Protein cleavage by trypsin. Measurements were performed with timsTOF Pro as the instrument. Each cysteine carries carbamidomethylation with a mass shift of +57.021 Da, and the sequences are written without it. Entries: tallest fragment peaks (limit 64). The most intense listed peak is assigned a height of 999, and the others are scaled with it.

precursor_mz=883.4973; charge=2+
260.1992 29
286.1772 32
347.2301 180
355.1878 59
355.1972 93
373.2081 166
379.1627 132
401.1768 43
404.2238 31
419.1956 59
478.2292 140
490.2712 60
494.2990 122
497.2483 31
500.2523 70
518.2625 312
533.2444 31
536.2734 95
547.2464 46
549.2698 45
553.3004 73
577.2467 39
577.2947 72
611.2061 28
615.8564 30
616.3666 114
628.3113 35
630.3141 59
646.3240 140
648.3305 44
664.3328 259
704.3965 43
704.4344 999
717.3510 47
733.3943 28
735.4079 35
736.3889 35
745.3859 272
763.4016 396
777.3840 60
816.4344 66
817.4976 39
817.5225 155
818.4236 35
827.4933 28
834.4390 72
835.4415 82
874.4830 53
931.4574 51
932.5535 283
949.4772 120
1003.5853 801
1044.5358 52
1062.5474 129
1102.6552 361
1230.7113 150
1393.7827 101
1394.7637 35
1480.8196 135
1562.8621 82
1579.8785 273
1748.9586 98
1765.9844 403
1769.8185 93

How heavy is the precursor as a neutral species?
1764.980 Da. Working: subtract the proton mass 1.00728 from the m/z, then multiply by 2.

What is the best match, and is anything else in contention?
SVVSYQVADIPIFSLK
Chance of being right: 0.99

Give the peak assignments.
704.4344 y6, 1003.5853 y9, 1765.9844 precursor, 763.4016 b7, 1102.6552 y10, 518.2625 b5-H2O, 932.5535 y8, 1579.8785 y14, 745.3859 b7-H2O, 664.3328 b6, 347.2301 y3, 373.2081 b4, 817.5225 y7, 1230.7113 y11, 478.2292 int(VSYQ), 646.3240 b6-H2O, 1480.8196 y13, 379.1627 int(SYQ), 1062.5474 b10, 494.2990 y4, 1393.7827 y12, 536.2734 b5, 355.1972 b4-H2O, 1562.8621 y14-NH3, 834.4390 b8, 816.4344 b8-H2O, 874.4830 precursor-H2O(2+), 1044.5358 b10-H2O, 931.4574 b9-H2O, 735.4079 a7, 286.1772 b3, 615.8564 y11(2+), 260.1992 y2

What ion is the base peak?
m/z 704.4344 = y6; the last 6 residues (PIFSLK), charge 1+.

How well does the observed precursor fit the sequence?
The calculated m/z comes out at 883.4904, for an error of +7.8 ppm.

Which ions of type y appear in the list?
y2, y3, y4, y6, y7, y8, y9, y10, y11, y12, y13 and y14.

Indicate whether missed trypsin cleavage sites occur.
None present.